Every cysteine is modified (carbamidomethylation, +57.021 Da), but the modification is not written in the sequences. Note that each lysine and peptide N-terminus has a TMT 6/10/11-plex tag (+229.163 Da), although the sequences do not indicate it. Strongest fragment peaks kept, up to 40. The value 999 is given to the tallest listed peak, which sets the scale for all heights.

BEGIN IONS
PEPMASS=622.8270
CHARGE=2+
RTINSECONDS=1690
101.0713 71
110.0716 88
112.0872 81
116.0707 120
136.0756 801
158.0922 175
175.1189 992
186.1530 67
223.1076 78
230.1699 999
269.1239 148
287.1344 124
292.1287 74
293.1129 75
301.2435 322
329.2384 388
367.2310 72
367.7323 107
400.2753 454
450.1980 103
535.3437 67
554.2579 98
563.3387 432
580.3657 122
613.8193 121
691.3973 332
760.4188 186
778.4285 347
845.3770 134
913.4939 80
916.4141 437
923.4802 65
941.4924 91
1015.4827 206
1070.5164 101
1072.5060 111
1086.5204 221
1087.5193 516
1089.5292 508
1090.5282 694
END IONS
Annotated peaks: 101.07 (imm(Q)), 112.09 (imm(R-NH3)), 136.08 (imm(Y)), 158.09 (y(1)-NH3), 175.12 (y(1)), 230.17 (whole tag), 287.13 (y(2)-NH3), 292.13 (internal YQ), 293.11 (internal YE), 301.24 (a(1)), 329.24 (b(1)), 400.28 (b(2)), 450.20 (y(3)-NH3), 535.34 (a(3)), 554.26 (y(4)), 563.34 (b(3)), 613.82 (prec-H2O^2), 691.40 (b(4)), 760.42 (b(5)-H2O), 778.43 (b(5)), 845.38 (y(6)), 913.49 (a(6)), 916.41 (y(7)), 923.48 (b(6)-H2O), 941.49 (b(6))
First choice: VAYQSYER, probability 99%
Modifications: only the fixed ones
Molecular formula: C53[13C]4H86N13[15N]O17
Calculated mass: 1243.6400 Da
Error: -0.4 ppm
Intensity explained: 69%
Bonds covered: 7 of 7
Organism: Rattus norvegicus

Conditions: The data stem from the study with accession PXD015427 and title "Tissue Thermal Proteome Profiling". Sample origin: Rattus norvegicus. Digest: trypsin. Instrument: Q Exactive; fragmentation: HCD.